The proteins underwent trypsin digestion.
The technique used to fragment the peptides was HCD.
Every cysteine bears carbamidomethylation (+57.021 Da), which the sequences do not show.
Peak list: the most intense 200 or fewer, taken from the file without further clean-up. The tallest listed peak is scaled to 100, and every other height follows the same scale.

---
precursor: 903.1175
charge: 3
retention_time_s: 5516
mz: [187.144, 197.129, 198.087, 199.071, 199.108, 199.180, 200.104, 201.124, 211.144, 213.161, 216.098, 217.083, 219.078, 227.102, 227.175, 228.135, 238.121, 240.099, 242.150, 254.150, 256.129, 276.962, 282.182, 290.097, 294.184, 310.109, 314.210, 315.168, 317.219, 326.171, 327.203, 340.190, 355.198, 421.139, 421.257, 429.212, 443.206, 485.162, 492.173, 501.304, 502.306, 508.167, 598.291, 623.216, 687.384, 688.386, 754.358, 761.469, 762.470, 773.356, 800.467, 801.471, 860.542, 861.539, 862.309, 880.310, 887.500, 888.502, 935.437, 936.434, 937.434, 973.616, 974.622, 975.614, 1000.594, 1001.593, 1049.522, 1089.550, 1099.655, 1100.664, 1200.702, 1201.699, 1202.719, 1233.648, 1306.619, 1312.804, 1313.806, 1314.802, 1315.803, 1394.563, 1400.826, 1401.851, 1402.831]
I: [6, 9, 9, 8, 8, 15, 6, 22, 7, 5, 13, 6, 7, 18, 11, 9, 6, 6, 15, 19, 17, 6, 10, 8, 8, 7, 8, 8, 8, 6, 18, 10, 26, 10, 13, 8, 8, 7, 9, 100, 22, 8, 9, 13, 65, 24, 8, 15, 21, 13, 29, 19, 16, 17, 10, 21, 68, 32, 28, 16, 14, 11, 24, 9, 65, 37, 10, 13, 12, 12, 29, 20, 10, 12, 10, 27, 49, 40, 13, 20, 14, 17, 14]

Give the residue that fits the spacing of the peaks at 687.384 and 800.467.
The spacing comes out at 113.083. That corresponds to leucine or isoleucine (L/I), residue mass 113.084.

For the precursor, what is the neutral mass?
Take the m/z, subtract 1.00728, multiply what remains by 3, and you get 2706.331 Da.

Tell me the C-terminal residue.
K (lysine).

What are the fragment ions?
317.219 → y3
501.304 → y5
687.384 → y6
800.467 → y7
887.500 → y8
1000.594 → y9
1099.655 → y10
1200.702 → y11
219.078 → b2
421.139 → b4
623.216 → b6
880.310 → b8
1394.563 → b13
242.150 → y5-H2O^2
862.309 → b8-H2O
199.071 → int DT-H2O
200.104 → int AQ
201.124 → int TV
213.161 → int VI
217.083 → int DT
238.121 → int PSA-H2O
256.129 → int PSA
290.097 → int SSD
314.210 → int ITV
355.198 → int PSAV
502.306 → y5 M+1
688.386 → y6 M+1
801.471 → y7 M+1
888.502 → y8 M+1
1001.593 → y9 M+1
1100.664 → y10 M+1
1201.699 → y11 M+1

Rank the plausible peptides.
MSSDMAQELQDTGITVISLWPSAVK (0.99)
Probably co-isolated: LTHFSADYLQQSPELLVNLLFVR (3+, m/z 901.83): y3 421.257, y6 761.469, y7 860.542, y8 973.616, y11 1312.804